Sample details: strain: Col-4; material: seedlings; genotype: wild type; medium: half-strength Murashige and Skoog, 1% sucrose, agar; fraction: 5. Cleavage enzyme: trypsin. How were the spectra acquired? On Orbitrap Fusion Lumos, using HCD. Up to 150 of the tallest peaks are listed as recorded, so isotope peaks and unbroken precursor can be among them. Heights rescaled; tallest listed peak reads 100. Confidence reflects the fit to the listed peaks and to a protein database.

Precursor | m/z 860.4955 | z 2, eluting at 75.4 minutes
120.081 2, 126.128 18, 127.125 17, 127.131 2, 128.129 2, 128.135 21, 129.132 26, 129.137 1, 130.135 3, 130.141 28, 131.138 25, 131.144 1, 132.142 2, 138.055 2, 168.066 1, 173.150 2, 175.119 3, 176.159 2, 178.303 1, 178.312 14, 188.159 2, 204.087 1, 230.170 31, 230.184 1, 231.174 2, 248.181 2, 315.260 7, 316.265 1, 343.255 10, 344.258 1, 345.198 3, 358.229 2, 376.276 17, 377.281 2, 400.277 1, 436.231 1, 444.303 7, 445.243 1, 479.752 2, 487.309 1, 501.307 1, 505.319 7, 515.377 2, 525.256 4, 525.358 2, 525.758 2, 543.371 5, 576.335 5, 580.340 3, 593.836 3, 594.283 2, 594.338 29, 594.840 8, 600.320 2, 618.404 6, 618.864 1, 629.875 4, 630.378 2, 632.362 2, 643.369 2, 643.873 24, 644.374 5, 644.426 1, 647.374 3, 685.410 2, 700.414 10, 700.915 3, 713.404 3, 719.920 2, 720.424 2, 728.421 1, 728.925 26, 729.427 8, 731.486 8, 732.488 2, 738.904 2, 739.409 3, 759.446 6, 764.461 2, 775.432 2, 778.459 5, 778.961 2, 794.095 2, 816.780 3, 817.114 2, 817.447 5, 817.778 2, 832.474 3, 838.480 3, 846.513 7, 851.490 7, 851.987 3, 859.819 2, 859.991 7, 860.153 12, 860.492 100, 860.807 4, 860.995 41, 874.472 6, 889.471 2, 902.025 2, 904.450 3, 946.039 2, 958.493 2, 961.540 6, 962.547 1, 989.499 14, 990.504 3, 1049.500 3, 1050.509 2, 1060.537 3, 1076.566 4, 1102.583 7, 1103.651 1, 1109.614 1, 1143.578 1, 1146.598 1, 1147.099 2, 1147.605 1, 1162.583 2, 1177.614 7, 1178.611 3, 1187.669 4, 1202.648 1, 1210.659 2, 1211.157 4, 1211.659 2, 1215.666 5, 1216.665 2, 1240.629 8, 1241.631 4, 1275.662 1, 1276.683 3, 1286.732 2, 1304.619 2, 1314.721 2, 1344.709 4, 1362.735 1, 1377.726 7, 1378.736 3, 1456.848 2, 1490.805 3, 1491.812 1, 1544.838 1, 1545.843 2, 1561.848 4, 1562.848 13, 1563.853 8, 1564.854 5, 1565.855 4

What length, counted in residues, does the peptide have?
11 residues in total.

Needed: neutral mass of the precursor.
Mass (neutral) 1718.976 Da, computed as (m/z − 1.00728) × 2.

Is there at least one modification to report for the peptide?
Yep: a TMT 6/10/11-plex tag on the N-terminus and a TMT 6/10/11-plex tag on K11.

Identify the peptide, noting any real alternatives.
#1 (tmt)-LTVTDDDIIEK(tmt) (confidence 99%)

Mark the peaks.
y1	376.276
y2	505.319
y3	618.404
y4	731.486
y5	846.513
y6	961.540
y7	1076.566
y8	1177.614
y9	1276.683
y10	1377.726
b1	343.255
b2	444.303
b3	543.371
b5	759.446
b6	874.472
b7	989.499
b8	1102.583
b9	1215.666
b10	1344.709
y2-H2O	487.309
b3-H2O	525.358
a1	315.260
a3	515.377
a9	1187.669
parent-H2O²⁺	851.490
parent²⁺	860.492
tag ion	230.170
tag reporter	126.128
tag reporter	127.125
tag reporter	127.131
tag reporter	128.129
tag reporter	128.135
tag reporter	129.132
tag reporter	129.137
tag reporter	130.135
tag reporter	130.141
tag reporter	131.138
tag reporter	131.144
tag reporter+i	132.142
tag ion+i	231.174
a1+i	316.265
b1+i	344.258
y1+i	377.281
y4+i	732.488
parent-H2O²⁺+i	851.987
parent²⁺+i	860.995
y6+i	962.547
b7+i	990.504
y8+i	1178.611
b9+i	1216.665
y10+i	1378.736
Looks chimeric with: (tmt)-FAQAQNC(cam)LLPM(ox)GVTSENVAQR/3 at m/z 860.44, with y1 175.119, b3 576.335, b4 647.374, b5 775.432, b6 889.471, y8 904.450, b7 1049.500, y10 1060.537, b8 1162.583, y12 1304.619